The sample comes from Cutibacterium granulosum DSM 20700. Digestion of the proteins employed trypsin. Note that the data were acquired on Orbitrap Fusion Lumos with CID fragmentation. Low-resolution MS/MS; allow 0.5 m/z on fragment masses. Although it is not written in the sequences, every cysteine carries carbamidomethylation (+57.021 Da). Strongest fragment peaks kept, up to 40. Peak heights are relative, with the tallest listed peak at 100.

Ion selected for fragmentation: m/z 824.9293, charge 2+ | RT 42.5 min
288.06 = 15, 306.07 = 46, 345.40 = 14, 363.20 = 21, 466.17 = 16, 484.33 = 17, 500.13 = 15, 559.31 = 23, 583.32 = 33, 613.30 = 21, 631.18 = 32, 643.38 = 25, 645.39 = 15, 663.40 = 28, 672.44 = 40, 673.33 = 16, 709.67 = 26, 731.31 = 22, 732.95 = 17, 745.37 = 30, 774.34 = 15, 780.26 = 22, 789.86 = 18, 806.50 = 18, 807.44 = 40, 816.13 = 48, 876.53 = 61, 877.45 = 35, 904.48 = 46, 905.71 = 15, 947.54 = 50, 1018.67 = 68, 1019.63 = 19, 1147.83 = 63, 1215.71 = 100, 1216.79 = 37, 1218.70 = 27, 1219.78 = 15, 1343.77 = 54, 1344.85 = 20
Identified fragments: y5 559.31 | y6 672.44 | y8 876.53 | y9 947.54 | y10 1018.67 | y11 1147.83 | y12 1218.70 | y13++ 645.39 | y15++ 774.34 | b6 631.18 | b5-H2O 484.33 | b6-H2O 613.30 | a8 745.37 | parent-H2O++ 816.13 | y6 13C 673.33 | y8 13C 877.45 | y10 13C 1019.63 | y12 13C 1219.78
Peptide: TEEAAEAAGFINAVKK - 0.99
PTMs: none
Calculated monoisotopic mass: 1647.8468 Da
Mass error: -1.7 ppm
Share of listed intensity explained: 48%
Backbone bonds with an ion: 9 of 15
Measured neutral mass: 1647.844 Da
Residues whose order the peaks leave open: G9-F10, N12-K16